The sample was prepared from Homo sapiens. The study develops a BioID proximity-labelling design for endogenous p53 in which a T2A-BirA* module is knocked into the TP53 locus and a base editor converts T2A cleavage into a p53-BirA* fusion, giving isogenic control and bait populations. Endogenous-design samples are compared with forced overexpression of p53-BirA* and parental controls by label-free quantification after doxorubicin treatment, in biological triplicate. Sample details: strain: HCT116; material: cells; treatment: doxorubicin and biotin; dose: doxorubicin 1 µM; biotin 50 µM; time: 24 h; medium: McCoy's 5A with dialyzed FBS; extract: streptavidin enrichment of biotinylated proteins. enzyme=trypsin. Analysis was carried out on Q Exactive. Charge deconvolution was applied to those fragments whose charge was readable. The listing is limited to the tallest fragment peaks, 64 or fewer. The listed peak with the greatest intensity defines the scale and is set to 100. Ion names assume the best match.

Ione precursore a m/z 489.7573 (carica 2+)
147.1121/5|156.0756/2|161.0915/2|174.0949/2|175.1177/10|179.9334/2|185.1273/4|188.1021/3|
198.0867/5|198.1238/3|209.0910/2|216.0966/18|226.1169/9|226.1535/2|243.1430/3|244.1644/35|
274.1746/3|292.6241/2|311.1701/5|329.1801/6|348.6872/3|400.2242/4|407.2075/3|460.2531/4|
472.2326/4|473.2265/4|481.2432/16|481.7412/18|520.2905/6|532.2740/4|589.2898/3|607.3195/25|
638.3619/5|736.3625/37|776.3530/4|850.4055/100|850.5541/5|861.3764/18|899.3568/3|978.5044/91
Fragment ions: [(175.1177, "y1+"), (407.2075, "y3+"), (520.2905, "y4+"), (607.3195, "y5+"), (736.3625, "y6+"), (850.4055, "y7+"), (243.1430, "b2+"), (226.1169, "b2-NH3+"), (481.2432, "prec-NH3++"), (978.5044, "prec+"), (481.7412, "prec-NH3++ iso1")]
Plausible peptides:
- KNESLTMR: 99%
Molecular formula: C39H71N13O14S
Theoretical neutral mass: 977.4964 Da
Precursor error: +3.7 ppm
Share of listed intensity explained: 66%
Cleavages seen: 6 of 7
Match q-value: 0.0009
Species: Homo sapiens
Measured neutral mass: 977.500 Da
Cleavage: one end was not made by the enzyme